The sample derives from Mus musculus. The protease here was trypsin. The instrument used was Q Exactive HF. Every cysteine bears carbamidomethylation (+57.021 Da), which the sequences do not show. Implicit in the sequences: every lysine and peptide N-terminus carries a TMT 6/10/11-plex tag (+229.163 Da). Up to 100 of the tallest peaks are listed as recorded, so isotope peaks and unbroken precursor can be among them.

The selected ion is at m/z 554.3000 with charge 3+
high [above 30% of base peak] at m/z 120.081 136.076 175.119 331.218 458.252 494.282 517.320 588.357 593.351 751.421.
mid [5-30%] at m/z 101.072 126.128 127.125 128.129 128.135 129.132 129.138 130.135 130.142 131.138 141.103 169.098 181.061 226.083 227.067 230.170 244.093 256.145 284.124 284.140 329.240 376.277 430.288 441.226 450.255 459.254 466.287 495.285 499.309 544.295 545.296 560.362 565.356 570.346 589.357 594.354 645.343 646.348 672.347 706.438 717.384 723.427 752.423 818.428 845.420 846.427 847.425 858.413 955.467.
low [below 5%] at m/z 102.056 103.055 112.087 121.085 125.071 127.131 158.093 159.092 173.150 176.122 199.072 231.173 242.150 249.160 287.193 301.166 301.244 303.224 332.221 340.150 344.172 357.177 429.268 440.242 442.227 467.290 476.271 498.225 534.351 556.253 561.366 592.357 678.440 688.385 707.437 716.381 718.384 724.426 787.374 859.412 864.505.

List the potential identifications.
TYVLPADVDPWR
Probability: 90%

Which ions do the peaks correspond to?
[(458.25, "y(3)"), (494.28, "b(2)"), (593.35, "b(3)"), (136.08, "immonium Y"), (175.12, "y(1)"), (331.22, "b(1)"), (565.36, "a(3)"), (230.17, "cleaved tag"), (466.29, "a(2)"), (284.12, "internal PAD"), (706.44, "b(4)"), (459.25, "y(3) iso1"), (441.23, "y(3)-NH3"), (129.14, "reporter ion"), (141.10, "internal PA-CO"), (129.13, "reporter ion"), (131.14, "reporter ion"), (128.13, "reporter ion"), (284.14, "internal PW"), (127.13, "reporter ion"), (495.29, "b(2) iso1"), (672.35, "y(5)"), (126.13, "reporter ion"), (594.35, "b(3) iso1"), (130.14, "reporter ion"), (256.15, "internal PW-CO"), (130.14, "reporter ion"), (169.10, "internal PA"), (858.41, "y(7)"), (955.47, "y(8)"), (128.14, "reporter ion"), (127.13, "reporter ion"), (159.09, "immonium W"), (303.22, "a(1)"), (158.09, "y(1)-NH3"), (440.24, "y(3)-H2O"), (787.37, "y(6)"), (476.27, "b(2)-H2O"), (859.41, "y(7) iso1"), (678.44, "a(4)"), (707.44, "b(4) iso1"), (556.25, "y(4)-NH3"), (344.17, "y(2)-NH3"), (112.09, "immonium R-NH3"), (442.23, "y(3)-NH3 iso1"), (467.29, "a(2) iso1"), (231.17, "cleaved tag iso1"), (176.12, "y(1) iso1"), (332.22, "b(1) iso1")]